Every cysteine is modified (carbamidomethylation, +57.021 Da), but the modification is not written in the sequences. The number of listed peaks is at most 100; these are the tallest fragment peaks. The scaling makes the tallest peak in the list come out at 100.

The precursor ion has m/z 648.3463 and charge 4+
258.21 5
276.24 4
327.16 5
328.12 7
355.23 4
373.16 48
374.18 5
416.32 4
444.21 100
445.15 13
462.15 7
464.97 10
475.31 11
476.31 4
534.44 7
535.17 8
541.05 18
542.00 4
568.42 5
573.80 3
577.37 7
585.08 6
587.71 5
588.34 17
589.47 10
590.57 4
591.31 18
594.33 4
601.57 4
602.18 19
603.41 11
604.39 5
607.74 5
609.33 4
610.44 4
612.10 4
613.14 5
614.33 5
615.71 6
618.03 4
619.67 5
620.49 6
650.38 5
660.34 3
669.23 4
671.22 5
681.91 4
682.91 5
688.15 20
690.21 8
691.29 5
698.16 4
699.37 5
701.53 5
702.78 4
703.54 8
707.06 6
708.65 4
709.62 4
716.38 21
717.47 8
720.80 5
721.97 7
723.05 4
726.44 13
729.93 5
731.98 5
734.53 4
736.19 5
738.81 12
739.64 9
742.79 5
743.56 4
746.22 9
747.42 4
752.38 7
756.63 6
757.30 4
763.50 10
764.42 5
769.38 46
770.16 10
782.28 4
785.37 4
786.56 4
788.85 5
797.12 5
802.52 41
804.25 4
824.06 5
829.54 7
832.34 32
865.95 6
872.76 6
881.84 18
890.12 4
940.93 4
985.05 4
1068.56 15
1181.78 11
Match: DAVEDSVKRLGTYIDVLQIHRY (very strong, 99%)
Modified residues: none
Elemental formula: C115H184N32O36
Calculated mass: 2589.3551 Da
Precursor mass error: +0.4 ppm
Bond coverage: 7 of 21
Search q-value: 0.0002
From protein: Putative aryl-alcohol dehydrogenase C977.14c (SPAC977.14c, Q9P7U2)
Location: 137-158
Species: Schizosaccharomyces pombe
Residues the ladder does not order: D1-A2, D5-D15, L17-Q18, H20-Y22
Matched peaks: 769.38 = y19+++ | 802.52 = y20+++ | 832.34 = b15++ | 716.38 = y5 or b7 | 881.84 = b16++ | 588.34 = y4 | 726.44 = y18+++ | 475.31 = y3 | 464.97 = y7++ | 829.54 = y6 | 258.21 = a3 | 476.31 = y3 13C

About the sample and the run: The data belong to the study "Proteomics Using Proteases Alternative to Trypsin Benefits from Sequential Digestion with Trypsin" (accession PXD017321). This sample is of Schizosaccharomyces pombe OY26 origin. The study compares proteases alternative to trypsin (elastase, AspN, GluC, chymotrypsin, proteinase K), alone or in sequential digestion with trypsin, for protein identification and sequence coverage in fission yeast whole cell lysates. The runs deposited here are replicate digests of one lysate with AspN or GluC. Experimental condition: strain: oy26; material: whole cell lysate; extract: in-gel digest with AspN. The proteins underwent Asp-N digestion. Precursors were fragmented using CID; instrument: LTQ Orbitrap Elite. Fragment tolerance: 0.5 m/z.